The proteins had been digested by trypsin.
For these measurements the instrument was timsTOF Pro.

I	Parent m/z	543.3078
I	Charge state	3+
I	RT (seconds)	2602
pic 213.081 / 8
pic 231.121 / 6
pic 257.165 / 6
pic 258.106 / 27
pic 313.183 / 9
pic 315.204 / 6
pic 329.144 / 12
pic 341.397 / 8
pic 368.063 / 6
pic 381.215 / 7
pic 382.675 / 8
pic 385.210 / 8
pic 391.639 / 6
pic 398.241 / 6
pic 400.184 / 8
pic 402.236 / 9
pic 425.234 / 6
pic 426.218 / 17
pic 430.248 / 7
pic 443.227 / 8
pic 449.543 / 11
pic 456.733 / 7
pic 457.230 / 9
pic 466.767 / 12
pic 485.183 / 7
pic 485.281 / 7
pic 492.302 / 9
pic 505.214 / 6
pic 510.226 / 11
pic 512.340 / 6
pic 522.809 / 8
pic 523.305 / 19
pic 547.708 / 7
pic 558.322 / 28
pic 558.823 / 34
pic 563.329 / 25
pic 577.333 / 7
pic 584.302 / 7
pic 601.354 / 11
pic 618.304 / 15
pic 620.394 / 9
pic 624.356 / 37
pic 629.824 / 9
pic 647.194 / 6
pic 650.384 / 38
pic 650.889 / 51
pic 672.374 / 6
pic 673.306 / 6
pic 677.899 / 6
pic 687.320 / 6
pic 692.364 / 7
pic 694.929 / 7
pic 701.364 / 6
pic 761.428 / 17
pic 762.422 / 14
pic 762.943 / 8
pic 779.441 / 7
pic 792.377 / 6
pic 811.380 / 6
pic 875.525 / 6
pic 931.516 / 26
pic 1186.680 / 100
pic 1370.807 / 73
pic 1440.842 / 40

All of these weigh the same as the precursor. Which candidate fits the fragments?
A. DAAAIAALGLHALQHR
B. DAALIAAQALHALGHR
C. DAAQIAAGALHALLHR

The answer is DAAAIAALGLHALQHR, option A. Count of matched b and y ions: 12 for A, 3 for B and 2 for C.

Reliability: 0.99
Annotation: 258.106 b3, 329.144 b4, 381.215 y6++, 522.809 y9++, 558.322 y10++, 558.823 y10++ isotope, 584.302 b7, 624.356 y5, 650.384 y12++, 650.889 y12++ isotope, 761.428 y6, 931.516 y8, 1186.680 y11, 1370.807 y13